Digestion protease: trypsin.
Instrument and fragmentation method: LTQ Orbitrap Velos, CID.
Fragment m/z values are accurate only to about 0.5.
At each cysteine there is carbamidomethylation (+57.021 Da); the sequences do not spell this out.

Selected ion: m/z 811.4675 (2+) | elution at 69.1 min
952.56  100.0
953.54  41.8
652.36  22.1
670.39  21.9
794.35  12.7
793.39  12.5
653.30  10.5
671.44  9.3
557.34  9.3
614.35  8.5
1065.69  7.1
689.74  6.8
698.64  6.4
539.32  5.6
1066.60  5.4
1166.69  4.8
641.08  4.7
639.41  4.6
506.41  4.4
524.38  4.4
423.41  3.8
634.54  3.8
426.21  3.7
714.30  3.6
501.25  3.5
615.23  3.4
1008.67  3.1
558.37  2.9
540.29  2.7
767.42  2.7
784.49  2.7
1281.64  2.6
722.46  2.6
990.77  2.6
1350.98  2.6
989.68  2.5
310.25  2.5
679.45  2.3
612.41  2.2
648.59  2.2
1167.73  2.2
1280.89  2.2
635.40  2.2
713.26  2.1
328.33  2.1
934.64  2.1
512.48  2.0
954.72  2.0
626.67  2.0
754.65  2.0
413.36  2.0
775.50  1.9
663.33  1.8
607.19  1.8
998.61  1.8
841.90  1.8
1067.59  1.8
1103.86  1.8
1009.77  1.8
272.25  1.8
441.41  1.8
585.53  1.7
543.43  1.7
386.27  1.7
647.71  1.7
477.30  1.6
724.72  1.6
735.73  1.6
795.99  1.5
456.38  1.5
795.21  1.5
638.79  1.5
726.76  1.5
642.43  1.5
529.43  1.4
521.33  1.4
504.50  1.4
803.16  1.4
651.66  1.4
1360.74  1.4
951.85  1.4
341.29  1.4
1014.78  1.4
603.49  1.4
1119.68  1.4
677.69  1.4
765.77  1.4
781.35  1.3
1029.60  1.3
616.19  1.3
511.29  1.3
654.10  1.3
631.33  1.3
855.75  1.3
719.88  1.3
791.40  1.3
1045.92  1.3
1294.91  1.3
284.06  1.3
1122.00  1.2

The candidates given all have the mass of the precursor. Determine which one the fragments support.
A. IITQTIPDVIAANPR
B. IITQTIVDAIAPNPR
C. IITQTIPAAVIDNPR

Pick C, IITQTIPAAVIDNPR.

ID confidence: 0.99
Ions assigned: y9 (952.56), y9+i (953.54), b6-H2O (652.36), b6 (670.39), b6-H2O+i (653.30), b6+i (671.44), b5 (557.34), y5 (614.35), y10 (1065.69), b5-H2O (539.32), y10+i (1066.60), y11 (1166.69), y4 (501.25), y5+i (615.23), b10 (1008.67), b5+i (558.37), y7 (784.49), b10-H2O (990.77), b3-H2O (310.25), y11+i (1167.73), b3 (328.33), b10+i (1009.77)